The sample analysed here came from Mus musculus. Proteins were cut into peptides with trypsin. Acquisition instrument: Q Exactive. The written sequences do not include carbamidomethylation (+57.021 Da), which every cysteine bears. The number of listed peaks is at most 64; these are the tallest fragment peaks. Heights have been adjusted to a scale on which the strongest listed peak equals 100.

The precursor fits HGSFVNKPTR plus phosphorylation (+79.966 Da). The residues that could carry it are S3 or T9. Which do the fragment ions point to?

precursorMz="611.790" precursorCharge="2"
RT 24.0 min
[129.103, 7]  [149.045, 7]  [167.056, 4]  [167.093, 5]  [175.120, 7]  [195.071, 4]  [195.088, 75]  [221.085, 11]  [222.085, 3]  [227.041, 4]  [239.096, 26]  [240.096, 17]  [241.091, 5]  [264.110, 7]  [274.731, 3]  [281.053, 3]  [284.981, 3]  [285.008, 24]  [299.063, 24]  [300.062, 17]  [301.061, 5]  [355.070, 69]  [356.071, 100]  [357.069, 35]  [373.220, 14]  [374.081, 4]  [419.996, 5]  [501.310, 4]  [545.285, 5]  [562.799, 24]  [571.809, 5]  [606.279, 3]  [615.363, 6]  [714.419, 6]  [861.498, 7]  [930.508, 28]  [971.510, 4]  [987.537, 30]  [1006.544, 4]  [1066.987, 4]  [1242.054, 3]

The site is S3, and the peptide is written HGS(+79.97)FVNKPTR. The site that agrees with y3 at 373.220, y5 at 615.363 and y7 at 861.498 is S3 and not T9.

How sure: 0.99
Assignments:
a2	167.093
y1	175.120
b2	195.088
b3-H3PO4	264.110
y3	373.220
y4	501.310
parent-H3PO4(2+)	562.799
y5	615.363
y6	714.419
y7	861.498
y8-H3PO4	930.508
y9-H3PO4	987.537